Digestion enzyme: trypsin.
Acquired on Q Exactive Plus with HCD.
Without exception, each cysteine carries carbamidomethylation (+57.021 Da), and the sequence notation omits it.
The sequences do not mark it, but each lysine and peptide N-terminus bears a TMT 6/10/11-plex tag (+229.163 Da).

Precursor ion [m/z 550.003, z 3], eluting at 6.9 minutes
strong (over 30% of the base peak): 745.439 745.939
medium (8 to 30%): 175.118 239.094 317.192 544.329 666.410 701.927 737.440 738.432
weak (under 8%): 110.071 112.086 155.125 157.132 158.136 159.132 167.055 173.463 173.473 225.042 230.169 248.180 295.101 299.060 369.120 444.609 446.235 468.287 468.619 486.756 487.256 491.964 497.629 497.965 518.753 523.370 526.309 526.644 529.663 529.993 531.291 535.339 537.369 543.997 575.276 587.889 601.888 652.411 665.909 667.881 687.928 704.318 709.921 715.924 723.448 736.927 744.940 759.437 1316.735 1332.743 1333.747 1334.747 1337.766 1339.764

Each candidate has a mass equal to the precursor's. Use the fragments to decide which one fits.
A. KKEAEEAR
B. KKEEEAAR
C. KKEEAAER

B.

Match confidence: 0.99
Ions assigned:
112.086 → immonium R-NH3
175.118 → y1
230.169 → intact tag
317.192 → y3
446.235 → y4
531.291 → y7^2
537.369 → b3^2
543.997 → precursor-H2O^3
544.329 → precursor-NH3^3
575.276 → y5
601.888 → b4^2
666.410 → b5^2
701.927 → b6^2
704.318 → y6
737.440 → b7^2